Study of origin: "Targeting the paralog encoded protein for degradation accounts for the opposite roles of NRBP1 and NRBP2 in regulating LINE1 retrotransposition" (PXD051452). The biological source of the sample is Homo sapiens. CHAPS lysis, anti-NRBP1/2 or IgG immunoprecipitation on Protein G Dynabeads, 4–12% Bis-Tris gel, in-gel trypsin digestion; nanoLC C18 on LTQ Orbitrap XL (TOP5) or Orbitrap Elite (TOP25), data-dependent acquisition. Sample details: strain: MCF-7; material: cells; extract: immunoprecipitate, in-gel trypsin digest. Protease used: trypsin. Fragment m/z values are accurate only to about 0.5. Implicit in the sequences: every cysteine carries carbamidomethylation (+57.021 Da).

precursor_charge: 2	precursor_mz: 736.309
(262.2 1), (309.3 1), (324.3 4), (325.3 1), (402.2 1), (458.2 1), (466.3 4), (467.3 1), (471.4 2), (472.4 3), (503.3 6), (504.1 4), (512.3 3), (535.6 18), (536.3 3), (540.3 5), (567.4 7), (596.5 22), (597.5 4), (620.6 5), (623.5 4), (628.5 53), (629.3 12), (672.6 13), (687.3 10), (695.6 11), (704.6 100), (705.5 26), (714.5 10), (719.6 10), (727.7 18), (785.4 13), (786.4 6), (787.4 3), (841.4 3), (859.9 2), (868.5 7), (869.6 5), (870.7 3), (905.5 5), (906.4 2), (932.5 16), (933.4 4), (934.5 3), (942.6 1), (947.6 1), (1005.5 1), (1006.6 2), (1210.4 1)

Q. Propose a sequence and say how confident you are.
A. TDWHM[+15.9949]AFTGM[+15.9949]SR (very high)

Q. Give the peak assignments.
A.
m/z 262.2: y2+
m/z 466.3: y4+
m/z 467.3: y4+ M+1
m/z 512.3: a4+
m/z 535.6: y9++
m/z 540.3: b4+
m/z 567.4: y5+
m/z 628.5: y10++
m/z 687.3: b5+
m/z 714.5: y6+
m/z 727.7: parent-H2O++
m/z 785.4: y7+
m/z 786.4: y7+ M+1
m/z 905.5: b7+
m/z 906.4: b7+ M+1
m/z 932.5: y8+
m/z 933.4: y8+ M+1
m/z 1006.6: b8+

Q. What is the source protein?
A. Protein PRRC1 (PRRC1, Q96M27), residues 410 to 421.